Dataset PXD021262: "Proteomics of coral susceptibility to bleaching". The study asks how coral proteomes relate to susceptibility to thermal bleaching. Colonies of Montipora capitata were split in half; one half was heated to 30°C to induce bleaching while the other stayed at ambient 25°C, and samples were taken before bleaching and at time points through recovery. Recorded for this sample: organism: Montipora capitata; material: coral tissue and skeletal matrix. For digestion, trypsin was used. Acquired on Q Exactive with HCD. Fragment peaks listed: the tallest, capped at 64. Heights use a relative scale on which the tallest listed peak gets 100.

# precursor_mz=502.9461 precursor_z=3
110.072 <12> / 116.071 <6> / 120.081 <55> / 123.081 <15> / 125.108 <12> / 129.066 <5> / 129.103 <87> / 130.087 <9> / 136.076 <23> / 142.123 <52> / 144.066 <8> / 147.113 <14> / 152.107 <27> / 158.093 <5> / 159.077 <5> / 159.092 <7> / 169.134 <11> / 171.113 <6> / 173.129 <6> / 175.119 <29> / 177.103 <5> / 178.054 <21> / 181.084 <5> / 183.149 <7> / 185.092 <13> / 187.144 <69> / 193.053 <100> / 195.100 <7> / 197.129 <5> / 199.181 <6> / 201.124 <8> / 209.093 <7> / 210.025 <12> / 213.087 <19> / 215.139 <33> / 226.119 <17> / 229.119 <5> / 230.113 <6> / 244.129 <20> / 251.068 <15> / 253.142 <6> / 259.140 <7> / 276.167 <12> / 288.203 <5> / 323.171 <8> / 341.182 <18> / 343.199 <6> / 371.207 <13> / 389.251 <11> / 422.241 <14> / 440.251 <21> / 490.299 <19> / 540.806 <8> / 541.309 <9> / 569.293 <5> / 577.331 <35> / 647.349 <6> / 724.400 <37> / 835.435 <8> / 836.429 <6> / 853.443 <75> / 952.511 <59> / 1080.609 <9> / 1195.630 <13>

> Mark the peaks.
175.119 [y1 +R]; 276.167 [y2 +T]; 389.251 [y3 +L]; 490.299 [y4 +T]; 577.331 [y5 +S]; 724.400 [y6 +F]; 853.443 [y7 +E]; 952.511 [y8 +V]; 1080.609 [y9 +K]; 540.806 [y9(2+)]; 1195.630 [y10 +D]; 215.139 [b2 +LT]; 158.093 [y1-NH3]; 259.140 [y2-NH3]; 835.435 [y7-H2O]; 197.129 [b2-H2O]; 187.144 [a2]; 185.092 [int. PD-CO]; 201.124 [int. VE-CO]; 213.087 [int. PD]; 229.119 [int. VE]; 244.129 [int. DK]; 341.182 [int. PDK]; 343.199 [int. DKV]; 440.251 [int. PDKV]; 569.293 [int. PDKVE]; 120.081 [immonium F]; 541.309 [y9(2+) iso1]

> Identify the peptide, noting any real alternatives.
{"LTPDKVEFSTLTR": "almost certain"}

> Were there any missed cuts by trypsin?
The number of missed sites is 1: after K5.

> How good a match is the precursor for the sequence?
The error is +5.0 ppm relative to the theoretical m/z of 502.9436.

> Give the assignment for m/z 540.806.
m/z 540.806 is due to y9(2+), that is, the last 9 residues (KVEFSTLTR), charge 2+.

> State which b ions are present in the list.
b2.